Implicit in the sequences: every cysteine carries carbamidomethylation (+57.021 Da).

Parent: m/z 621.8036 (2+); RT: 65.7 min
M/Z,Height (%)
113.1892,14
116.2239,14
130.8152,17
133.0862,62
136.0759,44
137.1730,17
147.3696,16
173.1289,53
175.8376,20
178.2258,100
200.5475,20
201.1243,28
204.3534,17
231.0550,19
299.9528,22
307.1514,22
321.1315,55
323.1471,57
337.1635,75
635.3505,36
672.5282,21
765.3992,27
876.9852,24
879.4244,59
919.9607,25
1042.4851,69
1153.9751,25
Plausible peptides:
1. SLYDEFLEAR | 90%
Modified residues: none | Molecular formula: C56H83N13O19 | Calculated mass: 1241.5928 Da | Share of listed intensity explained: 30% | Bonds covered: 3 of 9 | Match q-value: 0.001 | Observed mass: 1241.593 Da
Interpreted peaks: [(136.0759, "imm. Y"), (173.1289, "a2+"), (201.1243, "b2+"), (635.3505, "y5+"), (879.4244, "y7+"), (1042.4851, "y8+")]

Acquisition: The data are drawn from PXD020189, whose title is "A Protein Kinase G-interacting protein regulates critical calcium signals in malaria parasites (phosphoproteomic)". Sample source (organism): Plasmodium berghei ANKA. Experimental condition: strain: ANKA. Protein digestion was performed with trypsin. Note that the instrument was Orbitrap Fusion Lumos.